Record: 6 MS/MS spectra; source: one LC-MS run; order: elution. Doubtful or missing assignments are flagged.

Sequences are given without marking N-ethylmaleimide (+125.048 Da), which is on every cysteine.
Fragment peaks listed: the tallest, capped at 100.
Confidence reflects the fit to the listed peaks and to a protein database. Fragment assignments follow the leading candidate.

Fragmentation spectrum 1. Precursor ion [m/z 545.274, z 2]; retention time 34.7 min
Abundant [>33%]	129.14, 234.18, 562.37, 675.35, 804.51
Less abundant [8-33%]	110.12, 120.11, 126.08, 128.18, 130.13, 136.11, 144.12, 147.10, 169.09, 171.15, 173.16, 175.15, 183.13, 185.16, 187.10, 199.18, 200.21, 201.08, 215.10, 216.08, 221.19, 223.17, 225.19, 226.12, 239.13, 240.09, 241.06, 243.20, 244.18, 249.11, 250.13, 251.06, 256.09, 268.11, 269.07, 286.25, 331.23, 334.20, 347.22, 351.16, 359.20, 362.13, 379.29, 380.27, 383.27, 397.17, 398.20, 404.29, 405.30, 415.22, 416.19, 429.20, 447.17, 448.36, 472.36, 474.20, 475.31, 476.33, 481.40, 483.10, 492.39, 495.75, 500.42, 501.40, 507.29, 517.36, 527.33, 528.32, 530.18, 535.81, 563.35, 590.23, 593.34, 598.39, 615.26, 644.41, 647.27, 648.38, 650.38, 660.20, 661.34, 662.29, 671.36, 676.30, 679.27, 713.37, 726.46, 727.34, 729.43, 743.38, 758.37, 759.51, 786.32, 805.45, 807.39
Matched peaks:
mz,ion
147.10,y1 +K
234.18,y2 +S
347.22,y3 +L
404.29,y4 +G
475.31,y5 +A
562.37,y6 +S
675.35,y7 +L
804.51,y8 +E
415.22,b3 +[Acetyl]-ENE
528.32,b4 +L
615.26,b5 +S
743.38,b7 +AG
129.14,y1-H2O
268.11,b2-H2O
397.17,b3-H2O
398.20,b3-NH3
144.12,a1
476.33,y5 iso1
563.35,y6 iso1
676.30,y7 iso1
805.45,y8 iso1
Possible sequences:
* [Acetyl]-ENELSAGLSK, probability 0.85

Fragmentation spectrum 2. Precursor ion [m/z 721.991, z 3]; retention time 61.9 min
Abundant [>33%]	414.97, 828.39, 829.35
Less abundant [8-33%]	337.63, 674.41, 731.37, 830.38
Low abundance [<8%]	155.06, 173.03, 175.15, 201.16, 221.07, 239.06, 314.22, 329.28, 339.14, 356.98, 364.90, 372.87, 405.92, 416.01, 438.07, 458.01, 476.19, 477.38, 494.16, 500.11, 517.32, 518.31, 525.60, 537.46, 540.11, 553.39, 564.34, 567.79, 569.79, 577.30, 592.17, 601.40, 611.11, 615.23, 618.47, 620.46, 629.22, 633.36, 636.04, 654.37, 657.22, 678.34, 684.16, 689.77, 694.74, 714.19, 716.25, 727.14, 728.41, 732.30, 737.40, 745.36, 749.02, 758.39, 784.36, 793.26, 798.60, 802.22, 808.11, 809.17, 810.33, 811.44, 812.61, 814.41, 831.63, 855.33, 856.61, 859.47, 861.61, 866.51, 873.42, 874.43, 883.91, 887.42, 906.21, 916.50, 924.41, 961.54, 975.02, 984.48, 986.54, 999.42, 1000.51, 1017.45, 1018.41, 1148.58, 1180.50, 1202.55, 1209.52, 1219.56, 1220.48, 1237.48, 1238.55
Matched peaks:
mz,ion
175.15,y1 +R
476.19,y3 +WD
577.30,y4 +T
674.41,y5 +P
337.63,y5++
731.37,y6 +G
828.39,y7 +P
414.97,y7++
984.48,y9 +GV
201.16,b2 +AE
745.36,b7
873.42,b9 +GA
1017.45,b11 +SG
1180.50,b12 +Y
1237.48,b13 +G
811.44,y7-NH3
629.22,b6-NH3
784.36,b8-H2O
855.33,b9-H2O
1219.56,b13-H2O
732.30,y6 iso1
829.35,y7 iso1
874.43,b9 iso1
1018.41,b11 iso1
1238.55,b13 iso1
Possible sequences:
* AEN[Deamidated]NSEVGASGYGVPGPTWDR, probability 0.55
* AENN[Deamidated]SEVGASGYGVPGPTWDR, probability 0.40
Localization is not certain.

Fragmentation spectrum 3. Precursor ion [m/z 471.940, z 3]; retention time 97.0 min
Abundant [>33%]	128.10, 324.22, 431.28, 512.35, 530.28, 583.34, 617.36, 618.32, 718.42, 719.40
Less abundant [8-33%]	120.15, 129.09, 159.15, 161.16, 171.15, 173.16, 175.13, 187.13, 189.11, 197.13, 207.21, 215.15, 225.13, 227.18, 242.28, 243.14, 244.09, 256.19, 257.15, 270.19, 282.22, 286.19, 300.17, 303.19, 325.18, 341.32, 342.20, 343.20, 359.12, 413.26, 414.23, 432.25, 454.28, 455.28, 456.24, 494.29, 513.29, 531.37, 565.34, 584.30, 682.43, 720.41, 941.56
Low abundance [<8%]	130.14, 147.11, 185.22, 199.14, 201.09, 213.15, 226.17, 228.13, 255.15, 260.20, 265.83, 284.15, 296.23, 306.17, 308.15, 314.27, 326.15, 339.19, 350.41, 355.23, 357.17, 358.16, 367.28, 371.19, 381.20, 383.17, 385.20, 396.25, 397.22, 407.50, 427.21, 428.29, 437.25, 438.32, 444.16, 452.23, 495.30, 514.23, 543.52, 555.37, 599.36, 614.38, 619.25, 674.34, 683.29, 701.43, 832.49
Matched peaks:
mz,ion
175.13,y1 +R
303.19,y2 +Q
431.28,y3 +Q
530.28,y4 +V
617.36,y5 +S
718.42,y6 +T
243.14,b2 +[Acetyl]-LS
342.20,b3 +V
455.28,b4 +L
512.35,b5 +G
583.34,b6 +A
286.19,y2-NH3
413.26,y3-H2O
599.36,y5-H2O
941.56,y9-H2O
225.13,b2-H2O
324.22,b3-H2O
437.25,b4-H2O
494.29,b5-H2O
565.34,b6-H2O
128.10,a1
215.15,a2
314.27,a3
432.25,y3 iso1
495.30,b5-H2O iso1
531.37,y4 iso1
618.32,y5 iso1
719.40,y6 iso1
Possible sequences:
* [Acetyl]-LSVLGAITSVQQR, probability 0.80

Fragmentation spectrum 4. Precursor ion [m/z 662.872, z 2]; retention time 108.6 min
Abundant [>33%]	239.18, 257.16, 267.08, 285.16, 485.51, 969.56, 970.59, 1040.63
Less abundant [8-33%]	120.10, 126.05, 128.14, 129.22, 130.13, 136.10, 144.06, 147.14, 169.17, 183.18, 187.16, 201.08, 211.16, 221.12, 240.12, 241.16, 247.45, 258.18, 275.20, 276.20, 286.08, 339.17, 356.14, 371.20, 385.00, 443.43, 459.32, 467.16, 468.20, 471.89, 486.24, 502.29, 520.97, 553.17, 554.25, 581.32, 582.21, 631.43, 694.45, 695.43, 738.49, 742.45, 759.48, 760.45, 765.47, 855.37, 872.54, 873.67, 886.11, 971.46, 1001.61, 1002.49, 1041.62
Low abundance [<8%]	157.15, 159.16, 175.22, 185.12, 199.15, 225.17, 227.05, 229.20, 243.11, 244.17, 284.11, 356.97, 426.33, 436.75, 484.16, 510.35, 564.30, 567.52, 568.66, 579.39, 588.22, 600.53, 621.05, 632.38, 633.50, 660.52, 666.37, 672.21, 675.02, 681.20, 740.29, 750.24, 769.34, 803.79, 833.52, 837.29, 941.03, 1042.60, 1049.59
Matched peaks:
mz,ion
147.14,y1 +K
276.20,y2 +E
502.29,y4 +LI
631.43,y5 +E
759.48,y6 +Q
872.54,y7 +L
436.75,y7++
969.56,y8 +P
485.51,y8++
1040.63,y9 +A
520.97,y9++
285.16,b2 +[Acetyl]-EL
356.14,b3 +A
694.45,b6 +PLQ
1049.59,b9 +ELI
742.45,y6-NH3
267.08,b2-H2O
144.06,a1
257.16,a2
666.37,a6
632.38,y5 iso1
695.43,b6 iso1
760.45,y6 iso1
873.67,y7 iso1
970.59,y8 iso1
1041.62,y9 iso1
Possible sequences:
* [Acetyl]-ELAPLQELIEK, probability 0.75

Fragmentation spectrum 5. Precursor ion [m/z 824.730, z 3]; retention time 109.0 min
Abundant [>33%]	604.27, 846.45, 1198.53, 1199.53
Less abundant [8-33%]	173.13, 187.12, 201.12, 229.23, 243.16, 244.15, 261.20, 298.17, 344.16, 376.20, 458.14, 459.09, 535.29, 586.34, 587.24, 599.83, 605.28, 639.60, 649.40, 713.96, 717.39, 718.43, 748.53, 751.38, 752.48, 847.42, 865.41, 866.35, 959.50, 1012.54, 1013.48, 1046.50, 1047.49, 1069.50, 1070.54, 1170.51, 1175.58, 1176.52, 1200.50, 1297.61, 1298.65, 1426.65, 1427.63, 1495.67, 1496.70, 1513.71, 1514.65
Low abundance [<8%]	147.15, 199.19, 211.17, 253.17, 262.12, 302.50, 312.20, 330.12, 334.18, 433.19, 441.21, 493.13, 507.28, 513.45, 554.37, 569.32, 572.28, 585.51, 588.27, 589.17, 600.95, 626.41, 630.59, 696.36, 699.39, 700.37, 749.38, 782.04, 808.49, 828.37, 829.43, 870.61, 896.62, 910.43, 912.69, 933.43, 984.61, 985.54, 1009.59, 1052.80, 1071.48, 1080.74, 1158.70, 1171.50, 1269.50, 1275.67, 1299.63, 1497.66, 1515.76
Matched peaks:
mz,ion
147.15,y1 +K
261.20,y2 +N
376.20,y3 +D
507.28,y4 +M
717.39,y6 +LP
846.45,y7 +E
959.50,y8 +I
1046.50,y9 +S
1175.58,y10 +E
312.20,b2 +[Acetyl]-IR
441.21,b3 +E
751.38,b5 +YF
808.49,b6 +G
865.41,b7 +G
433.19,b7++
1012.54,b8 +F
1069.50,b9 +G
535.29,b9++
1198.53,b10 +E
599.83,b10++
1297.61,b11 +V
649.40,b11++
1426.65,b12 +E
713.96,b12++
1513.71,b13 +S
243.16,y2-H2O
699.39,y6-H2O
828.37,y7-H2O
1495.67,b13-H2O
748.53,b13-H2O++
586.34,b4-H2O or y5-H2O
587.24,b4-NH3 or y5-NH3
604.27,y5 or b4
718.43,y6 iso1
866.35,b7 iso1
1013.48,b8 iso1
1047.49,y9 iso1
1070.54,b9 iso1
1176.52,y10 iso1
1199.53,b10 iso1
1298.65,b11 iso1
1427.63,b12 iso1
1496.70,b13-H2O iso1
1514.65,b13 iso1
Possible sequences:
* [Acetyl]-IREYFGGFGEVESIELPMDNK, probability 0.40

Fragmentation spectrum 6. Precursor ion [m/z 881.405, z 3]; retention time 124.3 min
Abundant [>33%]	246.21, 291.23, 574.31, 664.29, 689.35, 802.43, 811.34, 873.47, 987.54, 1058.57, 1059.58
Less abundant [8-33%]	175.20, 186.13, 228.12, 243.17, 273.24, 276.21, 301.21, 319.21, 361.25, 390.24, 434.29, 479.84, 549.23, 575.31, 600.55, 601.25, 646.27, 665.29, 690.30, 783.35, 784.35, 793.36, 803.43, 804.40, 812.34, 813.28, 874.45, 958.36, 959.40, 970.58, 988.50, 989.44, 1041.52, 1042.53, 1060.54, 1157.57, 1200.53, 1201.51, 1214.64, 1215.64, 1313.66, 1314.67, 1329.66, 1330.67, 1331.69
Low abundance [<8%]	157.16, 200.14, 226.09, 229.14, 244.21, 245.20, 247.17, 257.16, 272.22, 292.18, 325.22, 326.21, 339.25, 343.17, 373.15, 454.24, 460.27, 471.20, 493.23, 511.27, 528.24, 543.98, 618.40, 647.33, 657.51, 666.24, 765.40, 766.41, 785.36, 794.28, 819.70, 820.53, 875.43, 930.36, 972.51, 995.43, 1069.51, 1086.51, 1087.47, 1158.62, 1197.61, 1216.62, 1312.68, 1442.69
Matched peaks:
mz,ion
175.20,y1 +R
246.21,y2 +A
361.25,y3 +D
460.27,y4 +V
574.31,y5 +N
689.35,y6 +D
802.43,y7 +L
873.47,y8 +A
987.54,y9 +N
1058.57,y10 +A
1157.57,y11 +V
1214.64,y12 +G
1329.66,y13 +D
1442.69,y14 +L
319.21,b2 +[Acetyl]-IY
434.29,b3 +D
549.23,b4 +D
664.29,b5 +D
811.34,b6 +F
958.36,b7 +F
479.84,b7++
1086.51,b8 +Q
1200.53,b9 +N
1313.66,b10 +L
157.16,y1-H2O
228.12,y2-H2O
343.17,y3-H2O
970.58,y9-NH3
1041.52,y10-NH3
1197.61,y12-NH3
1312.68,y13-NH3
301.21,b2-H2O
646.27,b5-H2O
1069.51,b8-NH3
291.23,a2
783.35,a6
575.31,y5 iso1
647.33,b5-H2O iso1
690.30,y6 iso1
803.43,y7 iso1
812.34,b6 iso1
874.45,y8 iso1
959.40,b7 iso1
988.50,y9 iso1
1042.53,y10-NH3 iso1
1059.58,y10 iso1
1087.47,b8 iso1
1158.62,y11 iso1
1201.51,b9 iso1
1215.64,y12 iso1
1314.67,b10 iso1
1330.67,y13 iso1
Possible sequences:
* [Acetyl]-IYDDDFFQNLDGVANALDNVDAR, probability 0.70

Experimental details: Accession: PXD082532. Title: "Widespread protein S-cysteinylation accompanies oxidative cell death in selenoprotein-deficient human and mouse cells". Species listed for the study: Homo sapiens and Mus musculus. Conditions of this sample: extract: in-gel tryptic digest. Digestion: trypsin. Peptides were fragmented with HCD and the spectra were recorded on Orbitrap Fusion Lumos. Fragment tolerance: 0.5 m/z.